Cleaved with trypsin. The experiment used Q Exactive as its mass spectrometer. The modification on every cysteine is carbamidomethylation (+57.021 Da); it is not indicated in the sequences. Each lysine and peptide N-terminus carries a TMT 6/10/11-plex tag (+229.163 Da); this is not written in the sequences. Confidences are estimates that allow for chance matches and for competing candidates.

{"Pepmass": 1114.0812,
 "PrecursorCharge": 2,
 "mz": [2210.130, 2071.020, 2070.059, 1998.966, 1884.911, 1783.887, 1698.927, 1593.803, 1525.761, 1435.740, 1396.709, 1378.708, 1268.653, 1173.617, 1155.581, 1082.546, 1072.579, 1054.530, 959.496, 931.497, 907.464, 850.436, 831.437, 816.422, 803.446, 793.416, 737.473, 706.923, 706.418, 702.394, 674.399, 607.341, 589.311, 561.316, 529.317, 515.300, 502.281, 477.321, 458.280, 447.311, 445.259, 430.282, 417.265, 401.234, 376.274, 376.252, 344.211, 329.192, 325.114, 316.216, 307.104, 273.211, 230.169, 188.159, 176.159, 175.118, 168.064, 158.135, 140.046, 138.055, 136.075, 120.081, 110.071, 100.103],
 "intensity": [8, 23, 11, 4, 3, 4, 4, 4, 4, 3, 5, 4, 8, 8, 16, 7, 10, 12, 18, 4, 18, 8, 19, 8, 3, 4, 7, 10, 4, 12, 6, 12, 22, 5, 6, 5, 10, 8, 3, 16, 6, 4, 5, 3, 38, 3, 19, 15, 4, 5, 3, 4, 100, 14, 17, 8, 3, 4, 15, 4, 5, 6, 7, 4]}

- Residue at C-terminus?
  Lysine, K.

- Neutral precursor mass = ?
  Computed: 2226.148 Da. Method: (m/z − 1.00728) × 2.

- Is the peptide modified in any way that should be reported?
  The answer is no.

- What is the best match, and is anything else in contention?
  NTGSIEQLTFGGWCAK - almost certain, 99%

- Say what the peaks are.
  120.081 Imm-F, 230.169 whole tag, 316.216 a1, 344.211 b1, 376.274 y1, 417.265 a2, 430.282 y2-NH3, 445.259 b2, 447.311 y2, 502.281 b3, 561.316 a4, 589.311 b4, 607.341 y3, 674.399 a5, 702.394 b5, 793.416 y4, 803.446 a6, 831.437 b6, 850.436 y5, 907.464 y6, 931.497 a7, 959.496 b7, 1054.530 y7, 1072.579 b8, 1155.581 y8, 1173.617 b9, 1268.653 y9, 1378.708 y10-H2O, 1396.709 y10, 1525.761 y11

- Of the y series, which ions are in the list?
  y1, y2, y3, y4, y5, y6, y7, y8, y9, y10 and y11.

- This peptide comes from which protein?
  F5/8 type C domain-containing protein (NEMVEDRAFT_v1g239622, A7RNN6), residues 60 to 75.

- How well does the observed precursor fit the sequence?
  The theoretical value, m/z 1114.0827, yields a relative error of -1.4 ppm.

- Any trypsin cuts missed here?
  Count: 0.